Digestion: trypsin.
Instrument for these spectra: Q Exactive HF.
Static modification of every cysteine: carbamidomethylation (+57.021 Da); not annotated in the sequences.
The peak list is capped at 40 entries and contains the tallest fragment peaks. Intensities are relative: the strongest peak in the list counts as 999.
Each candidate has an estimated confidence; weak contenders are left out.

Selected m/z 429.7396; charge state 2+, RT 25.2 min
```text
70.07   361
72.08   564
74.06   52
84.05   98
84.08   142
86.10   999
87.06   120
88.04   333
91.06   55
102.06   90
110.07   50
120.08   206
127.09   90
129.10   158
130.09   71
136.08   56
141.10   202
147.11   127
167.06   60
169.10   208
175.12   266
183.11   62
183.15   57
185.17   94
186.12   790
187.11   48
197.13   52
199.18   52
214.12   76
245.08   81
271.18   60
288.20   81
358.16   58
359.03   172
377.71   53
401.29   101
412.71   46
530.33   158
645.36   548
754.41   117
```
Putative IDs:
1. NVDELLR (prob. 30%)
2. NVDEILR (prob. 30%)
3. NVDEIIR (prob. 30%)
I/L variants: identical fragment masses.
Peaks accounted for, taking the likeliest candidate:
| m/z | ion |
|---|---|
| 72.08 | imm V |
| 84.05 | imm E-18 |
| 86.10 | imm L/I |
| 87.06 | a1 |
| 88.04 | imm D |
| 102.06 | imm E |
| 175.12 | y1 |
| 186.12 | a2 |
| 214.12 | b2 |
| 245.08 | internal-DE |
| 271.18 | y2-17 |
| 288.20 | y2 |
| 358.16 | internal-DEL |
| 401.29 | y3 |
| 530.33 | y4 |
| 645.36 | y5 |